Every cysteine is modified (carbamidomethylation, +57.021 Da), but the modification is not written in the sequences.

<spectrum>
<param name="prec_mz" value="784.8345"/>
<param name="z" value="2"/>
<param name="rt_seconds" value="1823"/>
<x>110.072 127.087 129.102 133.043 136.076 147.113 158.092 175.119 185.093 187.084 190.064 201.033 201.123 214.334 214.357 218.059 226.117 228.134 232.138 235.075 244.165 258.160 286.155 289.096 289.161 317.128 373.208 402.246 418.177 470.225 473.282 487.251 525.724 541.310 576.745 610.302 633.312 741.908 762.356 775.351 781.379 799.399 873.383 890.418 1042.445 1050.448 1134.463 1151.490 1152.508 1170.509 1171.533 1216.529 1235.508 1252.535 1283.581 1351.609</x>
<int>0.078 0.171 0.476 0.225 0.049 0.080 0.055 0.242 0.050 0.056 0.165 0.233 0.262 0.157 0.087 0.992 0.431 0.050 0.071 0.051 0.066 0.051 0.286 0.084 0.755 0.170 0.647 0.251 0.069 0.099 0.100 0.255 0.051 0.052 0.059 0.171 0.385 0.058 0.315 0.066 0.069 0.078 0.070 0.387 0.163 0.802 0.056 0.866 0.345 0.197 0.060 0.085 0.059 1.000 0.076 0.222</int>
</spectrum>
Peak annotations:
1252.535	y11
218.059	b2
1151.490	y10
1050.448	y9
289.161	y3
890.418	y8
633.312	y6
762.356	y7
201.123	int(VT)
402.246	y4
175.119	y1
133.043	imm. C(cam)
1351.609	y12
317.128	b3
190.064	a2
473.282	y5
289.096	int(CQ)
232.138	y2
873.383	y8-NH3
418.177	b4
1235.508	y11-NH3
1134.463	y10-NH3
158.092	y1-NH3
525.724	y9^2
228.134	int(IGG)
Peptide: GCVTTCQECAIGGR, 0.99
Modifications: only the fixed ones
Share of listed intensity explained: 62%
Bonds covered: 12 of 13
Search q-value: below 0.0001
Order taken from the database: G1-C2

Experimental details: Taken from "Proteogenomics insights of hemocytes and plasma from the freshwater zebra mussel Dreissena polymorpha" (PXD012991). The sample material stems from Dreissena polymorpha. The protease used was trypsin. Instrument = Q Exactive.